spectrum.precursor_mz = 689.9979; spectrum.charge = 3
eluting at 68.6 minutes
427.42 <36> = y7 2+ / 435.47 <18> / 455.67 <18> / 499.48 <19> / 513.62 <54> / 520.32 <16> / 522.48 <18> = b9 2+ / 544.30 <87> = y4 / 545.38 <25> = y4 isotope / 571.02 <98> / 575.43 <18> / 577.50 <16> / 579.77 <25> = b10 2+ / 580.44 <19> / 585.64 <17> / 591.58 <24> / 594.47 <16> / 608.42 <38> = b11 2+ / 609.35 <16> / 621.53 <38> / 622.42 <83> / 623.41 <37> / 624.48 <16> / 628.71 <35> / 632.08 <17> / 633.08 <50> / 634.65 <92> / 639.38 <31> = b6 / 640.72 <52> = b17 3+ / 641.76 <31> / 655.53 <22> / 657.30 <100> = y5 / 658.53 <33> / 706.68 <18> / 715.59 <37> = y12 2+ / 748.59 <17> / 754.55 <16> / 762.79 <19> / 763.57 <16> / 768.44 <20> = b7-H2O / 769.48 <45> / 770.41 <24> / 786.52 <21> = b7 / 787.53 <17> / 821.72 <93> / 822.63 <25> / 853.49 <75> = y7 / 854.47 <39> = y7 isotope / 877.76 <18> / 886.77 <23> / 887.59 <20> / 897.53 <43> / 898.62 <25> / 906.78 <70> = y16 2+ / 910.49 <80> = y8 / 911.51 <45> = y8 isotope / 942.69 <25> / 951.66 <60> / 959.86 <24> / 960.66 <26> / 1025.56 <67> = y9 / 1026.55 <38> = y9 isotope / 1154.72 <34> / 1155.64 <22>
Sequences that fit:
1. QKPDGIFQEDGPVIHQEM | 99%
Formula: C90H138N24O30S; Backbone bonds with an ion: 9 of 17; Stretches of unproven order: Q1-K2, P3-I6, Q8-E9, P12-V13, H15-E17

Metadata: The study covers Mesomycoplasma hyopneumoniae 232 and Mycoplasma feriruminatoris. Recorded for this sample: strain: 232; material: cells; medium: Hayflick medium without glucose with 0.5% sodium pyruvate; time: 48 h growth. Peptides were produced with trypsin as the protease. Peptides were fragmented with CID and the spectra were recorded on LTQ Orbitrap Velos. Fragment tolerance: 0.5 m/z.